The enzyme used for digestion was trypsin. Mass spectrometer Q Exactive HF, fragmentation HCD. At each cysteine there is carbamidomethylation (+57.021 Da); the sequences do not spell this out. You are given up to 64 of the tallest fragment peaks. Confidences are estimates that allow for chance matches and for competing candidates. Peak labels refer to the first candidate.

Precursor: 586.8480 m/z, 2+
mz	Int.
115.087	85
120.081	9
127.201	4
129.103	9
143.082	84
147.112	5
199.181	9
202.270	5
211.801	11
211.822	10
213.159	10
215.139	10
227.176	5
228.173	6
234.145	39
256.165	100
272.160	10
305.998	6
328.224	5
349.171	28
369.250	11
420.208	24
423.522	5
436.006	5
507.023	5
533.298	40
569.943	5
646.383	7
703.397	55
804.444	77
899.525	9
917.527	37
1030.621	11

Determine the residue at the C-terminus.
Lysine, i.e. K.

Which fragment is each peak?
y1 +K (147.112), y2 +S (234.145), y3 +D (349.171), y4 +A (420.208), y5 +L (533.298), y6 +I (646.383), y7 +G (703.397), y8 +T (804.444), y9 +L (917.527), y10 +L (1030.621), b1 +[Carbamyl]-V (143.082), b2 +L (256.165), b3 +L (369.250), y1-H2O (129.103), y9-H2O (899.525), a1 (115.087), a2 (228.173), LL-CO internal (199.181), LT internal (215.139), LL internal (227.176), LTG internal (272.160), LLT internal (328.224)

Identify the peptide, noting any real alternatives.
[Carbamyl]-VLLTGILADSK 85%